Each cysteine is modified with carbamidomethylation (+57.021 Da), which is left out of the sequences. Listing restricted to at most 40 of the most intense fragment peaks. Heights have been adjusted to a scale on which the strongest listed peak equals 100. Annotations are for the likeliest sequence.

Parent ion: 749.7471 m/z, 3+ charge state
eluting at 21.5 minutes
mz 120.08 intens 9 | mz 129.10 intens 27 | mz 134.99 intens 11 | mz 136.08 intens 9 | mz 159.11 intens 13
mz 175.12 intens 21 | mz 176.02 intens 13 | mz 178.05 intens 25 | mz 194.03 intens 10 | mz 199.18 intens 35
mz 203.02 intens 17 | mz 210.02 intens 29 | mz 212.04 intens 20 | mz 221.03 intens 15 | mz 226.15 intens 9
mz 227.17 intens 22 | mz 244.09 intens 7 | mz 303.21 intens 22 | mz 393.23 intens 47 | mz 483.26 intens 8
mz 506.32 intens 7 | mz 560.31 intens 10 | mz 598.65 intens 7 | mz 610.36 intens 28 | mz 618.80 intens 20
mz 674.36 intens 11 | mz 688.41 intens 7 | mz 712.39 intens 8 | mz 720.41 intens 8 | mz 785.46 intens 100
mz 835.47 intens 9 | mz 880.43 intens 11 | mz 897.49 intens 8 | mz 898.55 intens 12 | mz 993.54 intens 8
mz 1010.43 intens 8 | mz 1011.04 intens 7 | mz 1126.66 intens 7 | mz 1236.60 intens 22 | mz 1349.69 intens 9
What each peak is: 175.12 -> y1; 303.21 -> y2; 560.31 -> y4; 688.41 -> y5; 785.46 -> y6; 393.23 -> y6++; 898.55 -> y7; 506.32 -> y8++; 1126.66 -> y9; 1011.04 -> y16++; 674.36 -> y16+++; 227.17 -> b2; 880.43 -> b7; 1236.60 -> b10; 618.80 -> b10++; 1349.69 -> b11; 835.47 -> b14-H2O++; 199.18 -> a2; 226.15 -> internal PK; 244.09 -> internal QD; 483.26 -> internal PKQE
Peptide call: LLLDHQCLQDLLPKQEKR
ID confidence: secure
Also possible: none
Monoisotopic mass: 2246.2205 Da; Precursor mass error: -0.5 ppm; Share of listed intensity explained: 60%; Cleavages seen: 10 of 17; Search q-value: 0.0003; Protein match: Homocysteine-responsive endoplasmic reticulum-resident ubiquitin-like domain member 1 protein (Herpud1, Q9JJK5); Organism: Mus musculus; Neutral mass: 2246.219 Da; Residues whose order the peaks leave open: L3-C7, L8-Q9, Q15-E16

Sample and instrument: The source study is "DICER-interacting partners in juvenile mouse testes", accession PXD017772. Sample: Mus musculus. Recorded for this sample: material: testis lysate; time: 17-18 days postpartum; treatment: anti-DICER immunoprecipitation; extract: immunoprecipitate, on-bead trypsin digest. Peptides were generated by digestion with trypsin. MS instrument: Q Exactive HF-X | fragmentation: HCD.